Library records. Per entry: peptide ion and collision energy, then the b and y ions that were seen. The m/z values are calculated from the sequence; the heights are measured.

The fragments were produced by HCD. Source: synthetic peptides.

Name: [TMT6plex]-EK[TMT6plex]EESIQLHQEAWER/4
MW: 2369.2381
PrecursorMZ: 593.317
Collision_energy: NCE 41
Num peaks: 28
175.119 350 y1
304.162 60 y2
358.739 30 b2^2
359.213 40 b1
423.260 120 b3^2
478.223 90 y7^2
487.782 390 b4^2
490.241 90 y3
518.296 60 b9^3
531.298 979 b5^2
560.982 50 b10^3
561.278 270 y4
587.840 539 b6^2
603.996 30 b11^3
627.675 10 b12^3
651.869 999 b7^2
690.321 290 y5
708.411 170 b8^2
776.940 10 b9^2
818.379 390 y6
845.513 10 b3
955.438 160 y7
974.556 20 b4
1061.588 60 b5
1068.522 40 y8
1174.672 40 b6
1196.581 20 y9
1302.731 30 b7

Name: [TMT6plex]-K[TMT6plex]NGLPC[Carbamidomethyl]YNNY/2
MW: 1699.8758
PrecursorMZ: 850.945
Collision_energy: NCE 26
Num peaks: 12
296.124 50 y2
410.167 50 y3
564.834 200 b6^2
646.365 370 b7^2
701.471 80 b2
703.387 749 b8^2
758.492 60 b3
760.408 999 b9^2
830.314 699 y6
871.577 899 b4
1128.660 50 b6
1405.766 50 b8

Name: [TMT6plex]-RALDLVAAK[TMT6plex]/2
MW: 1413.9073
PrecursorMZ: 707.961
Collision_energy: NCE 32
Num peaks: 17
376.276 230 y1
386.271 160 b1
447.313 110 y2
457.308 30 b2
484.808 20 b7^2
518.350 140 y3
570.393 40 b3
617.418 80 y4
685.419 999 b4
730.502 869 y5
798.503 50 b5
845.529 40 y6
897.572 40 b6
958.613 30 y7
968.609 50 b7
1029.651 120 y8
1039.646 60 b8

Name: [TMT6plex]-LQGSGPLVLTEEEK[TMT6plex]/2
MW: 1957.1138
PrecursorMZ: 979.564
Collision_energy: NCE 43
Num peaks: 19
343.254 999 b1
376.276 599 y1
471.313 599 b2
505.318 320 y2
528.334 320 b3
615.366 340 b4
634.361 190 y3
672.388 480 b5
763.404 120 y4
769.441 90 b6
864.451 170 y5
882.525 360 b7
977.535 150 y6
981.593 190 b8
1076.604 50 y7
1094.677 70 b9
1195.725 20 b10
1286.740 30 y9
1343.762 10 y10

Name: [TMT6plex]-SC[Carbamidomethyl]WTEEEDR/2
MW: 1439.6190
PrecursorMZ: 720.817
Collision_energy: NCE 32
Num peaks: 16
175.119 999 y1
290.146 599 y2
317.202 160 b1
419.188 200 y3
477.233 160 b2
548.231 220 y4
663.312 170 b3
677.274 50 y5
764.360 190 b4
778.321 90 y6
893.402 300 b5
964.401 90 y7
1022.445 240 b6
1124.431 110 y8
1151.488 250 b7
1266.515 390 b8

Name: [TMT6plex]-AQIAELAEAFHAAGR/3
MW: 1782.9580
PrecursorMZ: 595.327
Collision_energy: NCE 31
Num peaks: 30
175.119 50 y1
232.140 60 y2
256.140 390 y5^2
301.207 30 b1
303.178 180 y3
329.675 200 y6^2
365.193 220 y7^2
374.215 500 y4
429.266 240 b2
429.714 160 y8^2
465.233 210 y9^2
511.274 599 y5
521.775 130 y10^2
542.350 370 b3
586.296 30 y11^2
613.387 330 b4
658.342 440 y6
705.883 60 b11^2
729.379 360 y7
742.430 999 b5
776.920 20 b13^2
855.514 220 b6
858.422 300 y8
926.551 120 b7
929.459 250 y9
1042.543 60 y10
1055.593 60 b8
1126.631 60 b9
1171.585 20 y11
1273.699 20 b10

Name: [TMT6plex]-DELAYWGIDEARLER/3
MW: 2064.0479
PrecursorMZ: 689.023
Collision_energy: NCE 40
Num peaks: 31
175.119 659 y1
209.126 10 y3^2
304.162 50 y2
322.696 230 y5^2
345.197 190 b1
387.217 350 y6^2
417.246 120 y3
444.730 20 y7^2
474.240 440 b2
529.783 50 y9^2
573.347 30 y4
587.324 500 b3
622.823 90 y10^2
644.384 60 y5
658.361 999 b4
704.354 70 y11^2
739.873 70 y12^2
773.426 90 y6
796.415 60 y13^2
821.424 440 b5
824.912 30 b12^2
860.936 80 y14^2
881.454 20 b13^2
888.453 40 y7
945.975 70 b14^2
1001.537 20 y8
1007.504 60 b6
1058.559 70 y9
1064.525 140 b7
1244.638 40 y10
1292.636 40 b9

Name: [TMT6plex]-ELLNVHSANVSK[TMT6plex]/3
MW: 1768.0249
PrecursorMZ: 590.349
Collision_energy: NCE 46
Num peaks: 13
359.213 410 b1
376.276 170 y1
463.308 330 y2
468.279 30 b6^2
472.297 579 b2
511.795 20 b7^2
562.376 90 y3
585.381 539 b3
676.419 70 y4
699.424 999 b4
747.456 70 y5
798.492 230 b5
834.488 80 y6

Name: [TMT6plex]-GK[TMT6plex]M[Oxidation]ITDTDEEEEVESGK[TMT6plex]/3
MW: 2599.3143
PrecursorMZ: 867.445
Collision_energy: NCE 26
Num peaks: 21
376.276 130 y1
433.297 440 y2
452.788 110 b4^2
520.329 829 y3
560.825 869 b6^2
611.349 100 b7^2
649.372 929 y4
668.863 729 b8^2
733.384 310 b9^2
748.440 500 y5
797.905 490 b10^2
862.427 739 b11^2
877.483 210 y6
926.948 999 b12^2
976.482 779 b13^2
1006.525 160 y7
1041.003 619 b14^2
1084.520 200 b15^2
1113.030 70 b16^2
1135.568 100 y8
1480.685 120 y11